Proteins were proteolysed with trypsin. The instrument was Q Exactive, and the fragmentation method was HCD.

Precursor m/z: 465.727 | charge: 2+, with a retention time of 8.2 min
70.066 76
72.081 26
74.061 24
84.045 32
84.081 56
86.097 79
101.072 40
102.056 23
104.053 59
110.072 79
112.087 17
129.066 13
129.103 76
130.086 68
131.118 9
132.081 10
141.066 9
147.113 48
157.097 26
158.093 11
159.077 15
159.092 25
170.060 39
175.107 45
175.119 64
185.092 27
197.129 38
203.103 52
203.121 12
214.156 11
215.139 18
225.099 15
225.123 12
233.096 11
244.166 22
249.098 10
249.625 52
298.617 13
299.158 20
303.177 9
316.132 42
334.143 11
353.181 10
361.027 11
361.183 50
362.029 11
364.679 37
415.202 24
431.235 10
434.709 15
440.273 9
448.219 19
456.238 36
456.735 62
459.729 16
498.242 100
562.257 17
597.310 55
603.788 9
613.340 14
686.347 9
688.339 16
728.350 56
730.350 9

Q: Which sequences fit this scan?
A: TTMVHGER
Chance of being right: 99%

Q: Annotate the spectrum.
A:
ion	m/z
y4	498.242
Imm-H	110.072
y1	175.119
Imm-M	104.053
y6	728.350
y5	597.310
b2	203.103
y4++	249.625
y3	361.183
a2	175.107
b3-H2O	316.132
y6++	364.679
Imm-E-H2O	84.045
b2-H2O	185.092
Imm-V	72.081
a1	74.061
y7++	415.202
Imm-E	102.056
y5++	299.158
Imm-R-NH3	112.087
y1-NH3	158.093
b3	334.143
int TM	233.096

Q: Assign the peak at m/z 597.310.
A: For m/z 597.310, the assignment is y5: the last 5 residues (VHGER), charge 1+.